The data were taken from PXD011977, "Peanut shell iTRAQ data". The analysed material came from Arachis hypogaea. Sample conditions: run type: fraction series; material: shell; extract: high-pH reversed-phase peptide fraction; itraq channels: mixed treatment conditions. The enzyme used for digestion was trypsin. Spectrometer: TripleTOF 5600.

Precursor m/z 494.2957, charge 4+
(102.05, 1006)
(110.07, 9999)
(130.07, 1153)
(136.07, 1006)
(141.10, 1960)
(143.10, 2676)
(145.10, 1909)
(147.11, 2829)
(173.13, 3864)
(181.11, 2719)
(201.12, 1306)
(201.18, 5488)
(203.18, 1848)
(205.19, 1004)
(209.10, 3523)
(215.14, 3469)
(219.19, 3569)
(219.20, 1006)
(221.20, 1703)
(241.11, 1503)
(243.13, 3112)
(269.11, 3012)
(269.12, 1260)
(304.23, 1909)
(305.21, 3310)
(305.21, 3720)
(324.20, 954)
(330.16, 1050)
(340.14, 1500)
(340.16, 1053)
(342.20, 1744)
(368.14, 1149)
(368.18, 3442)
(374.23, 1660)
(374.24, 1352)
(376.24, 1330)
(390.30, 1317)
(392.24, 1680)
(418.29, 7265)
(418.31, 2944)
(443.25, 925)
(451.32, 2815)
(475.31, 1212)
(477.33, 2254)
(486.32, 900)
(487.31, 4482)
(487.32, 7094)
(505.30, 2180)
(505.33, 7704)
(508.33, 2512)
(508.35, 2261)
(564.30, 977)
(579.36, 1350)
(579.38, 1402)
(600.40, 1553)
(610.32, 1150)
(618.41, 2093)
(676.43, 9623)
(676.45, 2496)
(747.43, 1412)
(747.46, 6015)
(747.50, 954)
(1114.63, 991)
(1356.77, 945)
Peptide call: [+304.2054]-LSIEIVMHAPAGK[+304.2054]
Posterior probability: 99%
Matched intensity: 45% | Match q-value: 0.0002 | Protein: Bet v I/Major latex protein domain-containing protein (Ahy_A08g040489, A0A445BZQ8) | Residues: 7-19 | Taxon: Arachis hypogaea | Measured neutral mass: 1973.154 Da | Residues whose order the peaks leave open: V6-H8
Interpreted peaks:
(102.05, 1006) imm(E)
(110.07, 9999) imm(H)
(130.07, 1153) ?
(136.07, 1006) ?
(141.10, 1960) ?
(143.10, 2676) ?
(145.10, 1909) ?
(147.11, 2829) ?
(173.13, 3864) ?
(181.11, 2719) ?
(201.12, 1306) ?
(201.18, 5488) ?
(203.18, 1848) ?
(205.19, 1004) ?
(209.10, 3523) ?
(215.14, 3469) ?
(219.19, 3569) ?
(219.20, 1006) ?
(221.20, 1703) ?
(241.11, 1503) ?
(243.13, 3112) ?
(269.11, 3012) ?
(269.12, 1260) ?
(304.23, 1909) ?
(305.21, 3310) ?
(305.21, 3720) tag ion
(324.20, 954) ?
(330.16, 1050) internal SIE
(340.14, 1500) ?
(340.16, 1053) ?
(342.20, 1744) internal EIV
(368.14, 1149) ?
(368.18, 3442) ?
(374.23, 1660) ?
(374.24, 1352) y5 2+
(376.24, 1330) ?
(390.30, 1317) a1
(392.24, 1680) ?
(418.29, 7265) b1
(418.31, 2944) ?
(443.25, 925) internal SIEI
(451.32, 2815) y1
(475.31, 1212) ?
(477.33, 2254) a2
(486.32, 900) ?
(487.31, 4482) ?
(487.32, 7094) b2-H2O
(505.30, 2180) ?
(505.33, 7704) b2
(508.33, 2512) y2
(508.35, 2261) ?
(564.30, 977) ?
(579.36, 1350) ?
(579.38, 1402) y3
(600.40, 1553) b3-H2O
(610.32, 1150) ?
(618.41, 2093) b3
(676.43, 9623) y4
(676.45, 2496) ?
(747.43, 1412) ?
(747.46, 6015) b4
(747.50, 954) ?
(1114.63, 991) y8
(1356.77, 945) y10